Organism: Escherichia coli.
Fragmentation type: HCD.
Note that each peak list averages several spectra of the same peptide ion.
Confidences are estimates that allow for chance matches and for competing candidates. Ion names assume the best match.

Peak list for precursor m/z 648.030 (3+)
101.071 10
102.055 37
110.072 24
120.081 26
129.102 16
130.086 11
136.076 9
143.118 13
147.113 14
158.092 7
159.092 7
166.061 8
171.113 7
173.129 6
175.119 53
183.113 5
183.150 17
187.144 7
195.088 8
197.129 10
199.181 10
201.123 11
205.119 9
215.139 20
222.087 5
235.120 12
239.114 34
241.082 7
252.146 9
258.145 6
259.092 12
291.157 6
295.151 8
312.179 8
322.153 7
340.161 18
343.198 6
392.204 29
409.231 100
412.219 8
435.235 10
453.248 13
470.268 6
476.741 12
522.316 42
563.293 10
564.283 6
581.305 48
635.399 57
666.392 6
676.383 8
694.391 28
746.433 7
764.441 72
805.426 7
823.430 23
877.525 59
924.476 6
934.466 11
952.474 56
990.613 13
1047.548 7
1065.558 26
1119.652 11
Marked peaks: 101.07: imm. Q | 102.06: imm. E | 110.07: imm. H | 158.09: y1-NH3 | 175.12: y1 | 187.14: TL-CO internal | 197.13: TL-H2O internal | 205.12: y3(2+) | 215.14: TL internal | 235.12: PH internal | 239.11: b2 | 241.08: EE-H2O internal | 259.09: EE internal | 291.16: b5(2+) | 295.15: y2-NH3 | 312.18: y2 | 322.15: b3-H2O | 340.16: b3 | 343.20: TLQ internal | 392.20: y3-NH3 | 409.23: y3 | 412.22: b7(2+) | 435.24: b4-H2O | 453.25: b4 | 476.74: b8(2+) | 522.32: y4 | 563.29: b5-H2O | 564.28: b5-NH3 | 581.31: b5 | 635.40: y5 | 666.39: a6 | 676.38: b6-H2O | 694.39: b6 | 746.43: y6-H2O | 764.44: y6 | 805.43: b7-H2O | 823.43: b7 | 877.53: y7 | 924.48: a8 | 934.47: b8-H2O | 952.47: b8 | 990.61: y8 | 1047.55: b9-H2O | 1065.56: b9 | 1119.65: y9
Proposed peptide: THTLQIEEILELLPHR (confidence 0.99)
Matched intensity: 83%
Cleavages seen: 14 of 15
Species: Escherichia coli